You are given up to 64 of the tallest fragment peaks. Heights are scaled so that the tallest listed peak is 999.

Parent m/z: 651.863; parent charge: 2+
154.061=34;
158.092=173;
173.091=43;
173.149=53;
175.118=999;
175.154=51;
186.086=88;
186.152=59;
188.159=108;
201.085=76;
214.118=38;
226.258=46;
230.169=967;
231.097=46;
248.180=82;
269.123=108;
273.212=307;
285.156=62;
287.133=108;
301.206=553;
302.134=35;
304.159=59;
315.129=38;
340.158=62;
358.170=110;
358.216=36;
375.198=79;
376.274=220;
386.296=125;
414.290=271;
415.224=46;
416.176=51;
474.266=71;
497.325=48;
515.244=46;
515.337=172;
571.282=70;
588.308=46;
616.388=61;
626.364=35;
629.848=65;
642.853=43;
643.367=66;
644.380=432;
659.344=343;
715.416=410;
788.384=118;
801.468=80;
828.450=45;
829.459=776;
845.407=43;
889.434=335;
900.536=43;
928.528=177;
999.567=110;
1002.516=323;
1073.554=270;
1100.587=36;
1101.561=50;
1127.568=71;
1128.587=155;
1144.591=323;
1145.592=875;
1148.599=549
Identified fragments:
  175.118 y1 +R
  304.159 y2 +E
  375.198 y3 +A
  474.266 y4 +V
  588.308 y5 +N
  659.344 y6 +A
  788.384 y7 +E
  889.434 y8 +T
  1002.516 y9 +I
  301.206 b1 +(tmt)-A
  414.290 b2 +I
  515.337 b3 +T
  644.380 b4 +E
  715.416 b5 +A
  829.459 b6 +N
  928.528 b7 +V
  999.567 b8 +A
  158.092 y1-17
  287.133 y2-17
  358.170 y3-17
  571.282 y5-17
  497.325 b3-18
  626.364 b4-18
  273.212 a1
  386.296 a2
  616.388 a4
  801.468 a6
  900.536 a7
  642.853 p-18^2
  173.091 internal EA-28
  186.086 internal AN
  201.085 internal EA
  214.118 internal NV
  231.097 internal TE
  285.156 internal ANV
  302.134 internal TEA
  315.129 internal EAN
  416.176 internal TEAN
  230.169 cleaved tag
Interpretation: (tmt)-AITEANVAER (prob. 0.99)
Elemental formula: C52[13C]4H96N15[15N]O19
Calculated monoisotopic mass: 1301.7142 Da
Explained intensity: 69%
Bond coverage: 9 of 9
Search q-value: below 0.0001
Species: Homo sapiens

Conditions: The sample under study is from Homo sapiens. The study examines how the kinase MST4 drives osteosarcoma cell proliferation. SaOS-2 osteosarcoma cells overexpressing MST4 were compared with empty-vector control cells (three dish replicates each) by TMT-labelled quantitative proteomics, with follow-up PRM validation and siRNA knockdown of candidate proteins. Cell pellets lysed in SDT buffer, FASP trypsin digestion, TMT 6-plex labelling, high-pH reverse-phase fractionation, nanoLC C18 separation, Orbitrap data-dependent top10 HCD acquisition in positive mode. Sample details: strain: SaOS-2; material: osteosarcoma cells; tmt mix: MST4 overexpression and empty vector control, three replicates each. Digestion enzyme: trypsin. Recorded with HCD fragmentation (instrument: Orbitrap Fusion).